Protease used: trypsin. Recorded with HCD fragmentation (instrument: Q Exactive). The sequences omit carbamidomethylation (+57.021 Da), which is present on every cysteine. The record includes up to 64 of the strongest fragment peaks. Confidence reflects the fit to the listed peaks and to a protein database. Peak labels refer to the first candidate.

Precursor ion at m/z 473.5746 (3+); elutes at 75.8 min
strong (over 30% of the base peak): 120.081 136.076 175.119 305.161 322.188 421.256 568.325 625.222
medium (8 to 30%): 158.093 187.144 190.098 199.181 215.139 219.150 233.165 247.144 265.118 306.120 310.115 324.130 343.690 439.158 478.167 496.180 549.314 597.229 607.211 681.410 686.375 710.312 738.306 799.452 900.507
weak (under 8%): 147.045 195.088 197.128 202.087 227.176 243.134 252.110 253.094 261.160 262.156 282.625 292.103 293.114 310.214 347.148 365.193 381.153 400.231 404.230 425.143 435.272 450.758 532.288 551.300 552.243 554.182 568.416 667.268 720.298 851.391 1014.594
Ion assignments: 175.119 (y(1) +R), 322.188 (y(2) +F), 421.256 (y(3) +V), 568.325 (y(4) +F), 681.410 (y(5) +L), 324.130 (b(3) +ADH), 381.153 (b(4) +G), 496.180 (b(5) +D), 625.222 (b(6) +E), 738.306 (b(7) +L), 851.391 (b(8) +L), 158.093 (y(1)-NH3), 305.161 (y(2)-NH3), 404.230 (y(3)-NH3), 551.300 (y(4)-NH3), 306.120 (b(3)-H2O), 478.167 (b(5)-H2O), 607.211 (b(6)-H2O), 720.298 (b(7)-H2O), 597.229 (a(6)), 710.312 (a(7)), 195.088 (internal HG), 199.181 (internal LL-CO), 215.139 (internal EL-CO), 219.150 (internal FV-CO), 227.176 (internal LL), 233.165 (internal LF-CO), 243.134 (internal EL), 247.144 (internal FV), 253.094 (internal DH), 261.160 (internal LF), 310.115 (internal DHG), 425.143 (internal DHGD), 439.158 (internal HGDE), 120.081 (imm. F)
Best hit: ADHGDELLFVFR [almost certain, 99%]
Mods: none | Theoretical neutral mass: 1417.6990 Da | Precursor mass error: +2.1 ppm | Explained intensity: 71% | Bonds covered: 9 of 11 | Precursor neutral mass: 1417.702 Da | Order not fixed by the main ion series: A1-H3
Likely co-fragmented peptide: YEILTIHNLFR, 3+, precursor 473.60. Ions: 293.114 (b(2)), 435.272 (y(3)), 549.314 (y(4)), 686.375 (y(5)), 900.507 (y(7))